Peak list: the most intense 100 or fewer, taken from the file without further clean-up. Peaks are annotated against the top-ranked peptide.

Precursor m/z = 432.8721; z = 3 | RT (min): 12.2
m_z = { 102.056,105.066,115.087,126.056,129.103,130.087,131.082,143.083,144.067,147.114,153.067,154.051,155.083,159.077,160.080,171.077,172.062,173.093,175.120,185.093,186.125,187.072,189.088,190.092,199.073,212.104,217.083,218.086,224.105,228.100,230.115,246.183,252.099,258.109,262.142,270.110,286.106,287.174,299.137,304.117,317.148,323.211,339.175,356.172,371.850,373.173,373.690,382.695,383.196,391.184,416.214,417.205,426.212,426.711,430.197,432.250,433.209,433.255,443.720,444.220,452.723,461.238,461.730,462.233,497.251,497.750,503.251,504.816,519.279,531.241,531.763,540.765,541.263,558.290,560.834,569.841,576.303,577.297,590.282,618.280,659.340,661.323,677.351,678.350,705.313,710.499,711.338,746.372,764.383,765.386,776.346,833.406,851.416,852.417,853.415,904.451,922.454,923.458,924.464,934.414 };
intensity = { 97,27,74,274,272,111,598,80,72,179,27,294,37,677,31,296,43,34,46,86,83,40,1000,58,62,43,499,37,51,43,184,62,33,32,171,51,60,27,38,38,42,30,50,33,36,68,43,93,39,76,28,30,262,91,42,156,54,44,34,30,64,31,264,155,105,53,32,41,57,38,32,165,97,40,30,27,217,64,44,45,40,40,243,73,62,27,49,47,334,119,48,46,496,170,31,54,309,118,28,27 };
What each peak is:
y1	147.114
y2	262.142
y3	391.184
y4	519.279
y5	576.303
y6	677.351
y6^2	339.175
y7	764.383
y7^2	382.695
y8	851.416
y8^2	426.212
y9	922.454
y9^2	461.730
y10^2	497.251
y11^2	540.765
b2	217.083
b3	304.117
y1-18	129.103
y1-17	130.087
y3-18	373.173
y5-18	558.290
y6-18	659.340
y7-18	746.372
y7-18^2	373.690
y8-18	833.406
y8-18^2	417.205
y9-18	904.451
y9-18^2	452.723
y11-18^2	531.763
b2-18	199.073
b3-18	286.106
a2	189.088
AA-28 internal	115.087
SA-28 internal	131.082
AA internal	143.083
SA internal	159.077
GK internal	186.125
SAA-18 internal	212.104
SAA internal	230.115
TGK internal	287.174
SAAS internal	317.148
TGKE internal	416.214
GKED internal	430.197
Imm-E	102.056
SA internal iso1	160.080
a2 iso1	190.092
b2 iso1	218.086
y7^2 iso1	383.196
y8^2 iso1	426.711
y9^2 iso1	462.233
y10^2 iso1	497.750
y11^2 iso1	541.263
y5 iso1	577.297
y6 iso1	678.350
y7 iso1	765.386
y8 iso1	852.417
y8 iso2	853.415
y9 iso1	923.458
y9 iso2	924.464
Best match: SESAASSTGKEDK
Estimated probability: 99%
Modifications: none | Intensity explained: 77% | Order taken from the database: S1-E2

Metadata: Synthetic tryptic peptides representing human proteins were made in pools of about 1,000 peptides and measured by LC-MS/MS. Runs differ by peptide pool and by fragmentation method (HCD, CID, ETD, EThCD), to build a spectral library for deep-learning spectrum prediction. Experimental condition: run type: standard; material: synthetic tryptic peptide pool. Acquired on Orbitrap Fusion ETD with HCD. Source: synthetic peptides.